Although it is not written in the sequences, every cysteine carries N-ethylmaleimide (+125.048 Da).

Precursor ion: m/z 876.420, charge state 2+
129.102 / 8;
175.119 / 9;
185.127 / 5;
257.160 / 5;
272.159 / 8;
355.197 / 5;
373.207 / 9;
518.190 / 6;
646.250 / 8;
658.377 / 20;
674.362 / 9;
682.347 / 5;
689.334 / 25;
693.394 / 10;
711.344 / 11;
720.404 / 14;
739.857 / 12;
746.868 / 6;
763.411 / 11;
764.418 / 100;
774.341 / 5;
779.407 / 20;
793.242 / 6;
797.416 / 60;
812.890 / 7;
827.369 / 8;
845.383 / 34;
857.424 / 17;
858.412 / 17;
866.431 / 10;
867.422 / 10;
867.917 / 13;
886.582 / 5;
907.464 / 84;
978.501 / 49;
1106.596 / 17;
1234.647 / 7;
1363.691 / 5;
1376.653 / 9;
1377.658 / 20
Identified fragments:
m/z 175.119: y_1 +R
m/z 711.344: y_6
m/z 907.464: y_8 +PV
m/z 978.501: y_9 +A
m/z 1106.596: y_10 +K
m/z 1234.647: y_11 +Q
m/z 1363.691: y_12 +E
m/z 682.347: y_12^2
m/z 746.868: y_13^2 +E
m/z 518.190: b_5
m/z 646.250: b_6 +Q
m/z 774.341: b_7 +K
m/z 845.383: b_8 +A
m/z 827.369: b_8-18
m/z 867.422: p-18^2
m/z 867.917: p-17^2
m/z 257.160: internal QK
m/z 355.197: internal PVGT
Likeliest peptide: GAMEEQKAPVGTNYTR
Estimated confidence: 90%
Formula: C73H118N22O26S; Backbone bonds with an ion: 8 of 15; Protein match: Drebrin-like protein (Abp1, Q9VU84); Protein positions: 146-161; Protein's organism: Drosophila melanogaster; Precursor neutral mass: 1750.825 Da

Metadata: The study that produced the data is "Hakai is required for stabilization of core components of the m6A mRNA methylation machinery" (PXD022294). The origin of the sample is Drosophila melanogaster. Recorded for this sample: strain: S2R+; material: cells; silac mix: Hakai knockdown (heavy) vs lacZ control knockdown (light), forward. Enzyme: trypsin. These are HCD spectra acquired on Q Exactive Plus.